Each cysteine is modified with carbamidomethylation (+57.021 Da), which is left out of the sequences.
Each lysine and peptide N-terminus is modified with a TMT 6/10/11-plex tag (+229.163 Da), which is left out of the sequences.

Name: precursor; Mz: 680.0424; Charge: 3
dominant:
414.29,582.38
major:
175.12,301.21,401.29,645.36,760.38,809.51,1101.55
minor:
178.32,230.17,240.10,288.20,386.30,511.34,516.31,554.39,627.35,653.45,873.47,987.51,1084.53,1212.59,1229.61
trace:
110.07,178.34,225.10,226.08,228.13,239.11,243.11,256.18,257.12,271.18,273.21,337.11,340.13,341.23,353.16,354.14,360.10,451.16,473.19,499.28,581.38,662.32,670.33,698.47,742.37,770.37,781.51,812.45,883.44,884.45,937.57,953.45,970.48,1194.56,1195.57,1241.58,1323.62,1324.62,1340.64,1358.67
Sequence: ALPAVQQNNLDEDLIR
How sure: 99%
Modifications: only the fixed ones | Precursor error: -0.2 ppm | Backbone bonds with an ion: 14 of 15 | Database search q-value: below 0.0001 | Source protein: Ubiquitin-like modifier-activating enzyme 1 (UBA1, P22314) | Residues: 369-384 | Neutral mass: 2037.105 Da | Stretches of unproven order: V5-Q6
Fragment ions: 175.12: y1, 228.13: internal VQ, 230.17: tag ion, 243.11: internal QN, 257.12: internal QQ, 271.18: y2-NH3, 273.21: a1, 288.20: y2, 301.21: b1, 360.10: internal DED, 386.30: a2, 401.29: y3, 414.29: b2, 473.19: internal LDED, 499.28: y4-NH3, 511.34: b3, 516.31: y4, 554.39: a4, 582.38: b4, 627.35: y5-H2O, 645.36: y5, 670.33: y11-H2O 2+, 742.37: y6-H2O, 760.38: y6, 781.51: a6, 809.51: b6, 873.47: y7, 937.57: b7, 970.48: y8-NH3, 987.51: y8, 1084.53: y9-NH3, 1101.55: y9, 1212.59: y10-NH3, 1229.61: y10, 1340.64: y11-NH3

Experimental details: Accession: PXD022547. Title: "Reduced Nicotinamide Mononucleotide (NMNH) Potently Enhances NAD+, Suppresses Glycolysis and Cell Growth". The sample comes from Homo sapiens. Experimental condition: material: cultured cells. Digest: trypsin. The mass spectrometer used was Orbitrap Fusion Lumos, with HCD as the fragmentation method.